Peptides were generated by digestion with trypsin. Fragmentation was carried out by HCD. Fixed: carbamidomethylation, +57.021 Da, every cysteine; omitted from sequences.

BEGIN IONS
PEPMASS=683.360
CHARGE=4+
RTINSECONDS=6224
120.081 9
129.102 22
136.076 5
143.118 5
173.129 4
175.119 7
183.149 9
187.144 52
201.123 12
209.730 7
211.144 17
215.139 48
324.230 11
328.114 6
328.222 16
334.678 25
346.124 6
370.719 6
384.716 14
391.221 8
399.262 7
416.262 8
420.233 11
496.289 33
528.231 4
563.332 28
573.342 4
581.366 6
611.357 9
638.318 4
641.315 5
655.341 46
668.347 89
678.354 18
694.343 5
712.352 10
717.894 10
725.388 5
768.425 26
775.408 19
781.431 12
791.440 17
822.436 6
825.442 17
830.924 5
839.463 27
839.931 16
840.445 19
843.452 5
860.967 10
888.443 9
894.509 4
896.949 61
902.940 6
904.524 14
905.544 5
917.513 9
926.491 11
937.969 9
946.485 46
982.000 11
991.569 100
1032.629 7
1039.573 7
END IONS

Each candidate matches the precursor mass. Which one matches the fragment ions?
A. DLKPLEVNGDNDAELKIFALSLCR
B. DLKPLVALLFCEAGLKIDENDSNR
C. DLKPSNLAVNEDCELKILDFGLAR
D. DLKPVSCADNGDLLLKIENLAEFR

The peptide is DLKPSNLAVNEDCELKILDFGLAR (C). A count of matched b and y ions gives 3 for A, 1 for B, 18 for C and 1 for D.

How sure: 99%
Matched peaks: 896.95 y15²⁺ | 946.49 y16²⁺ | 655.34 b6 | 563.33 y5 | 839.46 b8 | 768.43 b7 | 775.41 y13²⁺ | 678.35 y6 | 791.44 y7 | 839.93 y14²⁺ | 904.52 y8 | 384.72 b7²⁺ | 201.12 a2 | 982.00 y17²⁺ | 420.23 b8²⁺ | 717.89 y12²⁺ | 120.08 F immonium | 888.44 y15-NH3²⁺ | 937.97 y16-NH3²⁺ | 416.26 y4 | 1032.63 y9 | 175.12 y1 | 822.44 b8-NH3 | 830.92 y14-H2O²⁺ | 638.32 b6-NH3
Likely also present: TLLATVDETIPLLPASTHR (3+, m/z 683.38): 215.14 b2 | 328.22 b3 | 399.26 b4 | 668.35 y6 | 781.43 y7 | 843.45 b8 | 991.57 y9